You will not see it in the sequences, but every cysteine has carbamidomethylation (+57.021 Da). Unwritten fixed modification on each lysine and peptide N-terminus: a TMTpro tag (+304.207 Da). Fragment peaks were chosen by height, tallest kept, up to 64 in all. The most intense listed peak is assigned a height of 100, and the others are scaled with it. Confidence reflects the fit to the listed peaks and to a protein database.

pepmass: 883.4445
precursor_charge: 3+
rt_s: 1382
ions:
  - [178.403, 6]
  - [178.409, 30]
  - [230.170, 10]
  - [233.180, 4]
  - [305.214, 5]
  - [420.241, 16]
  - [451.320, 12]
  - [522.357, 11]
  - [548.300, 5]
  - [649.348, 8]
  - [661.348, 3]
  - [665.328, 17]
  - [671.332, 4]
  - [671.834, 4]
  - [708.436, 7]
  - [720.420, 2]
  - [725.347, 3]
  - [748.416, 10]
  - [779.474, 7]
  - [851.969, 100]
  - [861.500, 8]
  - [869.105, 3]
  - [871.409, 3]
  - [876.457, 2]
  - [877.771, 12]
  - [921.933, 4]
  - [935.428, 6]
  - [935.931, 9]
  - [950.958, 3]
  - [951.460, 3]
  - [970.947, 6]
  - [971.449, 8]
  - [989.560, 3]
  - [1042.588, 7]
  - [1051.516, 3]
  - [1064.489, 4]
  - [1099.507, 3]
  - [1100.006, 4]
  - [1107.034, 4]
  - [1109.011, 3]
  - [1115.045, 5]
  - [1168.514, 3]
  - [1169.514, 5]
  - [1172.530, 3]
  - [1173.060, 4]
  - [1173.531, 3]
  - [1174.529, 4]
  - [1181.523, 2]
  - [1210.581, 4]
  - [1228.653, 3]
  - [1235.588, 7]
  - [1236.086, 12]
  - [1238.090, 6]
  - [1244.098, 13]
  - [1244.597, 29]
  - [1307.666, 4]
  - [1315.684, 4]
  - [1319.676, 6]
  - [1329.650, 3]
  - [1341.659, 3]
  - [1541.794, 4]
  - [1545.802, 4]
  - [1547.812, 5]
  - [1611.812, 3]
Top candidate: DQTVIQNTDGNNNEAWAK plus a sodium ion in place of a proton (+21.982 Da), site not determined [90%]
Source protein: Serotransferrin (TF, Q29443); Protein positions: 561-578; Organism: Bos taurus; Measured neutral mass: 2647.312 Da
Annotation: whole tag at 305.214; b1 at 420.241; y1 at 451.320; y2 at 522.357; b2 at 548.300; b3 at 649.348; y3 at 708.436; a4 at 720.420; b4 at 748.416; y4 at 779.474; b5 at 861.500; p-NH3(3+) at 877.771; y14(2+) at 950.958; y14(2+)+i at 951.460; b6 at 989.560; y17(2+) at 1115.045; y9 at 1307.666; b9 at 1341.659

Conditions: The sample was prepared from Homo sapiens. Peptides were produced with trypsin as the protease. Run on Orbitrap Fusion Lumos, fragmented with HCD.